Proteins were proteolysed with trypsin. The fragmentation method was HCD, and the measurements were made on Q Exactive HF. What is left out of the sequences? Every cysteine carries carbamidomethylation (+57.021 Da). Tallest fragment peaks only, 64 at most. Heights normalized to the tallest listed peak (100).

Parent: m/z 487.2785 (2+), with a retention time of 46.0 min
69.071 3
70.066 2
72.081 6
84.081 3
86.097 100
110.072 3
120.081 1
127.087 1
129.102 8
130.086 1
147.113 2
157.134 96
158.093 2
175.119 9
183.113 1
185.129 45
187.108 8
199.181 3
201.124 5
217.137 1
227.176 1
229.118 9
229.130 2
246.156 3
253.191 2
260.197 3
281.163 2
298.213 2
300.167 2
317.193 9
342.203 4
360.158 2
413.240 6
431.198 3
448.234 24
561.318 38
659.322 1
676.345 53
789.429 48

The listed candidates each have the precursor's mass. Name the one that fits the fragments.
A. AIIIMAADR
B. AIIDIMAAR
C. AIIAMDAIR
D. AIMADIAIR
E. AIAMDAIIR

Chosen: B (AIIDIMAAR). Ion types: b and y; matched: 5 for A, 11 for B, 5 for C, 3 for D and 3 for E.

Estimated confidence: very high
Identified fragments: 86.097 [imm L/I] | 157.134 [a2] | 158.093 [y1-NH3] | 175.119 [y1] | 185.129 [b2] | 199.181 [int(II-CO)] | 201.124 [int(ID-CO)] | 227.176 [int(II)] | 229.118 [int(ID)] | 229.130 [y2-NH3] | 246.156 [y2] | 281.163 [y5(2+)] | 298.213 [b3] | 300.167 [y3-NH3] | 317.193 [y3] | 342.203 [int(IID)] | 360.158 [int(DIM)] | 413.240 [b4] | 431.198 [int(DIMA)] | 448.234 [y4] | 561.318 [y5] | 659.322 [y6-NH3] | 676.345 [y6] | 789.429 [y7]